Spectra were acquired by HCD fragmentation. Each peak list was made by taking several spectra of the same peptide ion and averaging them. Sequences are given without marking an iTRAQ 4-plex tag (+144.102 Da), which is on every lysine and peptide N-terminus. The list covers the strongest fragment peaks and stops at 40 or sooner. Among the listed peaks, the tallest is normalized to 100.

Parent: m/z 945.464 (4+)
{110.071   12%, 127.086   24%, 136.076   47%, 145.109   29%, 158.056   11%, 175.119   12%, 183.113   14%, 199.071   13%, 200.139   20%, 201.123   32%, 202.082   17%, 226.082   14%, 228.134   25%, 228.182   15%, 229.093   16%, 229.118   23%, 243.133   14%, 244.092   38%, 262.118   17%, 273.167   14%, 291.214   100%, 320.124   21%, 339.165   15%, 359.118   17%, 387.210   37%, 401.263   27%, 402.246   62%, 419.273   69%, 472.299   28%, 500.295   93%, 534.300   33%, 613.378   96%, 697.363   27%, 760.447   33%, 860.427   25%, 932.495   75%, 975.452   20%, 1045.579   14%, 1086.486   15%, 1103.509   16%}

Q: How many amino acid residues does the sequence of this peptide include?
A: It has 29 residues.

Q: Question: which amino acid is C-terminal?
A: K (lysine).

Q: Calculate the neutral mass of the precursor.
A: 3777.827 Da, i.e. (m/z − 1.00728) × 4.

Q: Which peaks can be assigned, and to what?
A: 291.214 y1 | 613.378 b4 | 500.295 b3 | 932.495 b7 | 419.273 y2 | 402.246 y2-NH3 | 136.076 imm Y | 244.092 NE internal | 387.210 b2 | 760.447 b5 | 534.300 y3 | 201.123 DI-CO internal | 145.109 cleaved tag | 472.299 a3 | 697.363 y4 | 401.263 y2-H2O | 860.427 y5 | 228.134 NI internal | 229.118 DI internal | 320.124 FGD internal | 975.452 y6 | 200.139 NI-CO internal | 202.082 SN internal | 359.118 NED internal | 262.118 FN internal | 229.093 NN internal | 1103.509 y7 | 1086.486 y7-NH3 | 273.167 b1 | 1045.579 b8 | 226.082 NE-H2O internal | 243.133 IE internal

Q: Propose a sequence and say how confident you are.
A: QNILFGDIESNIFNEDIDLNNIQDYYDQK
Confidence: secure, 99%
Other contenders: none found

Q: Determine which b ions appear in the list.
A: b1, b2, b3, b4, b5, b7 and b8.

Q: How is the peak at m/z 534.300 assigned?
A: At m/z 534.300: y3, corresponding to the last 3 residues (DQK), charge 1+.

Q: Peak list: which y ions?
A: y1, y2, y3, y4, y5, y6 and y7.